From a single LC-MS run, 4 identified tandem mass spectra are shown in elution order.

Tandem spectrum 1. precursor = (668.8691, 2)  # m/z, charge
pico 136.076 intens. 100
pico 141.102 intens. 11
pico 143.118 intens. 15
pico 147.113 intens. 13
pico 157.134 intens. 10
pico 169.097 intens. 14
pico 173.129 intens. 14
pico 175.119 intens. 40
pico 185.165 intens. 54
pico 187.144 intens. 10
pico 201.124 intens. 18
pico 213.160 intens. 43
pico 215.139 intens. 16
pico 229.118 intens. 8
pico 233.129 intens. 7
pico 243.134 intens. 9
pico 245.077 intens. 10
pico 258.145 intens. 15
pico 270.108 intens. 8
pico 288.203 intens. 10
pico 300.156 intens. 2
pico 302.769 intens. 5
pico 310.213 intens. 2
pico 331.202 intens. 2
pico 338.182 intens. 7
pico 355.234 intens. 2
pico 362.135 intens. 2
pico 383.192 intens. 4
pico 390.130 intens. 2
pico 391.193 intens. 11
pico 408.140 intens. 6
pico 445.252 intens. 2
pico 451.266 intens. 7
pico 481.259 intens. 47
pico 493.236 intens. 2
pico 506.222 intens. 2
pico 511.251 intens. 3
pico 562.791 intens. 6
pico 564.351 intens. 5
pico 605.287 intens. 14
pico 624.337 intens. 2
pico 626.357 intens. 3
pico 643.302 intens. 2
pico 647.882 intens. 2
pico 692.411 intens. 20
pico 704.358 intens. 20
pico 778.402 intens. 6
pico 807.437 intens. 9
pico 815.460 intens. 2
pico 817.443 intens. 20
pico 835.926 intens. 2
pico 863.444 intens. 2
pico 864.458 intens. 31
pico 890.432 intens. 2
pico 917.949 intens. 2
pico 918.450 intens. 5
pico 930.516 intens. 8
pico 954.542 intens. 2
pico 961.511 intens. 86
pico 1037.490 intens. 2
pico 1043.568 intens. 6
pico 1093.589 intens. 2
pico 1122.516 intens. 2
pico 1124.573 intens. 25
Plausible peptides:
- IVYPGDQLIYR: 0.99
Elemental formula: C63H97N15O17
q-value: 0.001
Annotation:
pico 136.076 intens. 100 <immonium Y>
pico 141.102 intens. 11 <?>
pico 143.118 intens. 15 <?>
pico 147.113 intens. 13 <?>
pico 157.134 intens. 10 <?>
pico 169.097 intens. 14 <?>
pico 173.129 intens. 14 <?>
pico 175.119 intens. 40 <y1>
pico 185.165 intens. 54 <a2>
pico 187.144 intens. 10 <?>
pico 201.124 intens. 18 <?>
pico 213.160 intens. 43 <b2>
pico 215.139 intens. 16 <?>
pico 229.118 intens. 8 <?>
pico 233.129 intens. 7 <?>
pico 243.134 intens. 9 <?>
pico 245.077 intens. 10 <?>
pico 258.145 intens. 15 <?>
pico 270.108 intens. 8 <internal PGD>
pico 288.203 intens. 10 <?>
pico 300.156 intens. 2 <?>
pico 302.769 intens. 5 <?>
pico 310.213 intens. 2 <?>
pico 331.202 intens. 2 <?>
pico 338.182 intens. 7 <y2>
pico 355.234 intens. 2 <internal QLI>
pico 362.135 intens. 2 <?>
pico 383.192 intens. 4 <?>
pico 390.130 intens. 2 <?>
pico 391.193 intens. 11 <?>
pico 408.140 intens. 6 <?>
pico 445.252 intens. 2 <?>
pico 451.266 intens. 7 <y3>
pico 481.259 intens. 47 <y8^2+>
pico 493.236 intens. 2 <?>
pico 506.222 intens. 2 <?>
pico 511.251 intens. 3 <internal PGDQL>
pico 562.791 intens. 6 <y9^2+>
pico 564.351 intens. 5 <y4>
pico 605.287 intens. 14 <?>
pico 624.337 intens. 2 <internal PGDQLI>
pico 626.357 intens. 3 <?>
pico 643.302 intens. 2 <?>
pico 647.882 intens. 2 <?>
pico 692.411 intens. 20 <y5>
pico 704.358 intens. 20 <?>
pico 778.402 intens. 6 <?>
pico 807.437 intens. 9 <y6>
pico 815.460 intens. 2 <?>
pico 817.443 intens. 20 <?>
pico 835.926 intens. 2 <?>
pico 863.444 intens. 2 <?>
pico 864.458 intens. 31 <y7>
pico 890.432 intens. 2 <?>
pico 917.949 intens. 2 <?>
pico 918.450 intens. 5 <?>
pico 930.516 intens. 8 <?>
pico 954.542 intens. 2 <?>
pico 961.511 intens. 86 <y8>
pico 1037.490 intens. 2 <?>
pico 1043.568 intens. 6 <?>
pico 1093.589 intens. 2 <?>
pico 1122.516 intens. 2 <?>
pico 1124.573 intens. 25 <y9>

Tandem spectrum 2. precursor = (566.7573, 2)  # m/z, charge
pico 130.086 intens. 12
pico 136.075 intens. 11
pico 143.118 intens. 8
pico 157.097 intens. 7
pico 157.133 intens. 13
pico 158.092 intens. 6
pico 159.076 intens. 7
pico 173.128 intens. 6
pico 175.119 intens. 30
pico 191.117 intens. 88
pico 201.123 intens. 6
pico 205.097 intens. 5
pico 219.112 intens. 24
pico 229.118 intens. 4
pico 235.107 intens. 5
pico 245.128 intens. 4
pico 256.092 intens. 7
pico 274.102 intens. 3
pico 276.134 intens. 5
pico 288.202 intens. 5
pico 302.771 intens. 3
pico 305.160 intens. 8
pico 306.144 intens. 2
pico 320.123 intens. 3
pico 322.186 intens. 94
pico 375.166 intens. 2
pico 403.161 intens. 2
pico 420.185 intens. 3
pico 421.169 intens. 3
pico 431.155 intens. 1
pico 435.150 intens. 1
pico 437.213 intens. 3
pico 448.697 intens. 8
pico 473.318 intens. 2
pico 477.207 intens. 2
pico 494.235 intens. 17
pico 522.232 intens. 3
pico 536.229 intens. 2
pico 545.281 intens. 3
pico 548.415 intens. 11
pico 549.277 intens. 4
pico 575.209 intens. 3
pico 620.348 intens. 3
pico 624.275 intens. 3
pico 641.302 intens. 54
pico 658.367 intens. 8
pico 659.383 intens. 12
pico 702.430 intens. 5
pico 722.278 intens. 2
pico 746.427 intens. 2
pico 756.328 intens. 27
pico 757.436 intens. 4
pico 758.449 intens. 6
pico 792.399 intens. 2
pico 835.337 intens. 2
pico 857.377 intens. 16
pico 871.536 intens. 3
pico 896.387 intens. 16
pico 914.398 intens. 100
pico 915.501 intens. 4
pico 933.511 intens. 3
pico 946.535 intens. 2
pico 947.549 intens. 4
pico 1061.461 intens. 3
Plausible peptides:
- AFGTDFGDFR: 0.99
Elemental formula: C52H69N13O16
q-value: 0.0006
Annotation:
pico 130.086 intens. 12 <?>
pico 136.075 intens. 11 <?>
pico 143.118 intens. 8 <?>
pico 157.097 intens. 7 <?>
pico 157.133 intens. 13 <?>
pico 158.092 intens. 6 <y1-NH3>
pico 159.076 intens. 7 <internal GT>
pico 173.128 intens. 6 <?>
pico 175.119 intens. 30 <y1>
pico 191.117 intens. 88 <a2>
pico 201.123 intens. 6 <?>
pico 205.097 intens. 5 <internal FG>
pico 219.112 intens. 24 <b2>
pico 229.118 intens. 4 <?>
pico 235.107 intens. 5 <?>
pico 245.128 intens. 4 <?>
pico 256.092 intens. 7 <internal GTD-H2O>
pico 274.102 intens. 3 <internal GTD>
pico 276.134 intens. 5 <b3>
pico 288.202 intens. 5 <?>
pico 302.771 intens. 3 <?>
pico 305.160 intens. 8 <y2-NH3>
pico 306.144 intens. 2 <internal FGT>
pico 320.123 intens. 3 <internal DFG>
pico 322.186 intens. 94 <y2>
pico 375.166 intens. 2 <?>
pico 403.161 intens. 2 <?>
pico 420.185 intens. 3 <y3-NH3>
pico 421.169 intens. 3 <internal FGTD>
pico 431.155 intens. 1 <?>
pico 435.150 intens. 1 <internal DFGD>
pico 437.213 intens. 3 <y3>
pico 448.697 intens. 8 <y8-H2O^2+>
pico 473.318 intens. 2 <?>
pico 477.207 intens. 2 <y4-NH3>
pico 494.235 intens. 17 <y4>
pico 522.232 intens. 3 <y9-H2O^2+>
pico 536.229 intens. 2 <?>
pico 545.281 intens. 3 <?>
pico 548.415 intens. 11 <?>
pico 549.277 intens. 4 <?>
pico 575.209 intens. 3 <?>
pico 620.348 intens. 3 <?>
pico 624.275 intens. 3 <y5-NH3>
pico 641.302 intens. 54 <y5>
pico 658.367 intens. 8 <?>
pico 659.383 intens. 12 <?>
pico 702.430 intens. 5 <?>
pico 722.278 intens. 2 <?>
pico 746.427 intens. 2 <?>
pico 756.328 intens. 27 <y6>
pico 757.436 intens. 4 <?>
pico 758.449 intens. 6 <?>
pico 792.399 intens. 2 <?>
pico 835.337 intens. 2 <?>
pico 857.377 intens. 16 <y7>
pico 871.536 intens. 3 <?>
pico 896.387 intens. 16 <y8-H2O>
pico 914.398 intens. 100 <y8>
pico 915.501 intens. 4 <?>
pico 933.511 intens. 3 <?>
pico 946.535 intens. 2 <?>
pico 947.549 intens. 4 <?>
pico 1061.461 intens. 3 <y9>

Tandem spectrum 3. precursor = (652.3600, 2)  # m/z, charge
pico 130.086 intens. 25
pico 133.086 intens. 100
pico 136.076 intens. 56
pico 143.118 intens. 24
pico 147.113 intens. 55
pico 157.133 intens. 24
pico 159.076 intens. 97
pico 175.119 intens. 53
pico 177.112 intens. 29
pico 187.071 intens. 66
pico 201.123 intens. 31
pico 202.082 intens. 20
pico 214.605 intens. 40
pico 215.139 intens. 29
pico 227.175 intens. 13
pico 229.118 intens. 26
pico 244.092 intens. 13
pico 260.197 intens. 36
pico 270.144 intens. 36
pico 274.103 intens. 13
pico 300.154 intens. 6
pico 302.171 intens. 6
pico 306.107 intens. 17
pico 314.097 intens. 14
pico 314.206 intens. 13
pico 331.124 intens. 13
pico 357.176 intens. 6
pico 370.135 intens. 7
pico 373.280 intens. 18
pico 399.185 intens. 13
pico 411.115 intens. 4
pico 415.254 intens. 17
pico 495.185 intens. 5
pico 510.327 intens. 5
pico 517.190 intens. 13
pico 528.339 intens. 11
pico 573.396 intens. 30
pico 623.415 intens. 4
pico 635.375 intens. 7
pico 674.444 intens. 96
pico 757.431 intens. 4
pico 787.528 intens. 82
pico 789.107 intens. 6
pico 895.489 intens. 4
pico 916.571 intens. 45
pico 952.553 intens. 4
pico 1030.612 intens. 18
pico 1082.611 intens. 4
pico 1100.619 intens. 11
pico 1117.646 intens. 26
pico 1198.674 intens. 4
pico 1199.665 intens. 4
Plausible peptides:
- DASNELTSLILK: 0.99
Elemental formula: C56H98N14O21
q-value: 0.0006
Annotation:
pico 130.086 intens. 25 <y1-NH3>
pico 133.086 intens. 100 <?>
pico 136.076 intens. 56 <?>
pico 143.118 intens. 24 <?>
pico 147.113 intens. 55 <y1>
pico 157.133 intens. 24 <?>
pico 159.076 intens. 97 <a2>
pico 175.119 intens. 53 <?>
pico 177.112 intens. 29 <?>
pico 187.071 intens. 66 <b2>
pico 201.123 intens. 31 <internal SL>
pico 202.082 intens. 20 <internal SN>
pico 214.605 intens. 40 <?>
pico 215.139 intens. 29 <internal LT>
pico 227.175 intens. 13 <internal LI>
pico 229.118 intens. 26 <?>
pico 244.092 intens. 13 <internal NE>
pico 260.197 intens. 36 <y2>
pico 270.144 intens. 36 <?>
pico 274.103 intens. 13 <b3>
pico 300.154 intens. 6 <?>
pico 302.171 intens. 6 <internal LTS>
pico 306.107 intens. 17 <?>
pico 314.097 intens. 14 <?>
pico 314.206 intens. 13 <internal SLI>
pico 331.124 intens. 13 <internal SNE>
pico 357.176 intens. 6 <internal NEL>
pico 370.135 intens. 7 <b4-H2O>
pico 373.280 intens. 18 <y3>
pico 399.185 intens. 13 <?>
pico 411.115 intens. 4 <?>
pico 415.254 intens. 17 <internal LTSL>
pico 495.185 intens. 5 <?>
pico 510.327 intens. 5 <?>
pico 517.190 intens. 13 <b5>
pico 528.339 intens. 11 <?>
pico 573.396 intens. 30 <y5>
pico 623.415 intens. 4 <?>
pico 635.375 intens. 7 <?>
pico 674.444 intens. 96 <y6>
pico 757.431 intens. 4 <?>
pico 787.528 intens. 82 <y7>
pico 789.107 intens. 6 <?>
pico 895.489 intens. 4 <?>
pico 916.571 intens. 45 <y8>
pico 952.553 intens. 4 <?>
pico 1030.612 intens. 18 <y9>
pico 1082.611 intens. 4 <?>
pico 1100.619 intens. 11 <y10-NH3>
pico 1117.646 intens. 26 <y10>
pico 1198.674 intens. 4 <?>
pico 1199.665 intens. 4 <?>

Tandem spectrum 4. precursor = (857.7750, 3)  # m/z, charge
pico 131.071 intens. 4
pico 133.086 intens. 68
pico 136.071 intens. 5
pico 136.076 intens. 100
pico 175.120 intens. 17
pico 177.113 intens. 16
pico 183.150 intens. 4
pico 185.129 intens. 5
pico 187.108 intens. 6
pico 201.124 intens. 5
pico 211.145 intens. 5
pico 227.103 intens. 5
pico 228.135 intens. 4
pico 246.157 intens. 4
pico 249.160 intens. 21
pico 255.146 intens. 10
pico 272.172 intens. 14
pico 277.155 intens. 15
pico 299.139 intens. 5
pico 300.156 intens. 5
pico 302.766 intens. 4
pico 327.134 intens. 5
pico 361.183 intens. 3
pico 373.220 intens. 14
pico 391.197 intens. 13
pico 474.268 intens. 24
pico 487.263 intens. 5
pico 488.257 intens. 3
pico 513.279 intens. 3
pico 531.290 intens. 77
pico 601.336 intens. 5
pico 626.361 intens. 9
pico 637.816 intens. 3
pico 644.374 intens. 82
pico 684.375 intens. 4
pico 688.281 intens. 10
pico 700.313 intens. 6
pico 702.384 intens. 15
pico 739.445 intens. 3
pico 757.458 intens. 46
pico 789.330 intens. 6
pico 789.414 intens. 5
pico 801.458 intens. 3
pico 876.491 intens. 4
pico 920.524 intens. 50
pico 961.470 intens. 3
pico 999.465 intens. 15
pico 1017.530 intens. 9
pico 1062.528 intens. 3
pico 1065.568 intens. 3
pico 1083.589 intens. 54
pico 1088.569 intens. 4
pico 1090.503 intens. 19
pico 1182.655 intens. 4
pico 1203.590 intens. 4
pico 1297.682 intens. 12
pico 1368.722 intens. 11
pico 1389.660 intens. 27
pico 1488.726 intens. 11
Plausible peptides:
- YLNPLTSDGEIADVYYIIGTTPR: 0.99
Elemental formula: C117H179N27O38
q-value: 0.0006
Annotation:
pico 131.071 intens. 4 <?>
pico 133.086 intens. 68 <?>
pico 136.071 intens. 5 <?>
pico 136.076 intens. 100 <immonium Y>
pico 175.120 intens. 17 <y1>
pico 177.113 intens. 16 <?>
pico 183.150 intens. 4 <internal PL-CO>
pico 185.129 intens. 5 <internal IA>
pico 187.108 intens. 6 <?>
pico 201.124 intens. 5 <?>
pico 211.145 intens. 5 <internal PL>
pico 227.103 intens. 5 <?>
pico 228.135 intens. 4 <internal LN>
pico 246.157 intens. 4 <?>
pico 249.160 intens. 21 <a2>
pico 255.146 intens. 10 <y2-NH3>
pico 272.172 intens. 14 <y2>
pico 277.155 intens. 15 <b2>
pico 299.139 intens. 5 <internal YY-CO>
pico 300.156 intens. 5 <internal GEI>
pico 302.766 intens. 4 <?>
pico 327.134 intens. 5 <internal YY>
pico 361.183 intens. 3 <?>
pico 373.220 intens. 14 <y3>
pico 391.197 intens. 13 <b3>
pico 474.268 intens. 24 <y4>
pico 487.263 intens. 5 <?>
pico 488.257 intens. 3 <b4>
pico 513.279 intens. 3 <y5-H2O>
pico 531.290 intens. 77 <y5>
pico 601.336 intens. 5 <b5>
pico 626.361 intens. 9 <y6-H2O>
pico 637.816 intens. 3 <?>
pico 644.374 intens. 82 <y6>
pico 684.375 intens. 4 <b6-H2O>
pico 688.281 intens. 10 <?>
pico 700.313 intens. 6 <?>
pico 702.384 intens. 15 <b6>
pico 739.445 intens. 3 <y7-H2O>
pico 757.458 intens. 46 <y7>
pico 789.330 intens. 6 <?>
pico 789.414 intens. 5 <b7>
pico 801.458 intens. 3 <?>
pico 876.491 intens. 4 <?>
pico 920.524 intens. 50 <y8>
pico 961.470 intens. 3 <b9>
pico 999.465 intens. 15 <?>
pico 1017.530 intens. 9 <?>
pico 1062.528 intens. 3 <?>
pico 1065.568 intens. 3 <y9-H2O>
pico 1083.589 intens. 54 <y9>
pico 1088.569 intens. 4 <?>
pico 1090.503 intens. 19 <b10>
pico 1182.655 intens. 4 <y10>
pico 1203.590 intens. 4 <b11>
pico 1297.682 intens. 12 <y11>
pico 1368.722 intens. 11 <y12>
pico 1389.660 intens. 27 <b13>
pico 1488.726 intens. 11 <b14>

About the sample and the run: Digested with trypsin. The measurements were made on Q Exactive.